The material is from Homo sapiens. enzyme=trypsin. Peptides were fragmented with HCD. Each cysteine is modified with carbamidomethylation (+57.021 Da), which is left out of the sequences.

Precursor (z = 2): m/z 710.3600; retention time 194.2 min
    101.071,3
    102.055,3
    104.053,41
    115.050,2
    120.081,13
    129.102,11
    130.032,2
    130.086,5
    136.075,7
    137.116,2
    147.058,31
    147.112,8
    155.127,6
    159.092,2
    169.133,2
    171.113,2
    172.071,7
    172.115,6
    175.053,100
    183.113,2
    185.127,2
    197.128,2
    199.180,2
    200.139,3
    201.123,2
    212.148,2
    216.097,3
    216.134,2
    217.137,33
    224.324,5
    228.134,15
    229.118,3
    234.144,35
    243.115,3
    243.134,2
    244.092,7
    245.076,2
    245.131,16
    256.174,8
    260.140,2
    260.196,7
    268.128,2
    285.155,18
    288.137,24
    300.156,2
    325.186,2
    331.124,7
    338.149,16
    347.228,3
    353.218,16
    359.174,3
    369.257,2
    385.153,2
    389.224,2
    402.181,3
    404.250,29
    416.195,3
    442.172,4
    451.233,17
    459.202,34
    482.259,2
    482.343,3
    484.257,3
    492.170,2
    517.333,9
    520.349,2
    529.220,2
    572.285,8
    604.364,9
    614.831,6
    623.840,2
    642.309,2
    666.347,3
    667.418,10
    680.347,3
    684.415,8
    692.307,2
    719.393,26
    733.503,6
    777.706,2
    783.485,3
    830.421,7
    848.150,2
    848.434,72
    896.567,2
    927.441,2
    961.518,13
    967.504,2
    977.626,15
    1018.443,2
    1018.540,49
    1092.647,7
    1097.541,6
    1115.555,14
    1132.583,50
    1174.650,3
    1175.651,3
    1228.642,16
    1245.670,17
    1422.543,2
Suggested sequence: (carb)-MLNGLEDSIGLSK [firm]
Modified residues: carbamylation on the N-terminus; Intensity explained: 69%; Backbone bonds with an ion: 12 of 12; Protein: Leucine-rich PPR motif-containing protein, mitochondrial (LRPPRC, P42704); Organism: Homo sapiens; Order not shown by the fragments: none
Fragment ions:
- 175.053: b_1
- 848.434: y_8
- 1132.583: y_11
- 1018.540: y_10
- 104.053: immonium M
- 234.144: y_2
- 459.202: b_4
- 147.058: a_1
- 404.250: y_4
- 719.393: y_7
- 288.137: b_2
- 285.155: int. LNG
- 1245.670: y_12
- 1228.642: y_12-NH3
- 228.134: int. LN
- 1115.555: y_11-NH3
- 961.518: y_9
- 129.102: y_1-H2O
- 604.364: y_6
- 517.333: y_5
- 572.285: b_5
- 147.112: y_1
- 172.071: int. NG
- 830.421: y_8-H2O
- 130.086: y_1-NH3
- 442.172: b_4-NH3
- 402.181: b_3
- 200.139: int. LN-CO
- 347.228: y_3
- 102.055: immonium E
- 385.153: b_3-NH3
- 216.134: y_2-H2O
- 201.123: int. SI
- 300.156: int. GLE
- 260.140: a_2
- 171.113: int. GL
- 183.113: int. SI-H2O
- 245.076: int. ED
- 243.134: int. LE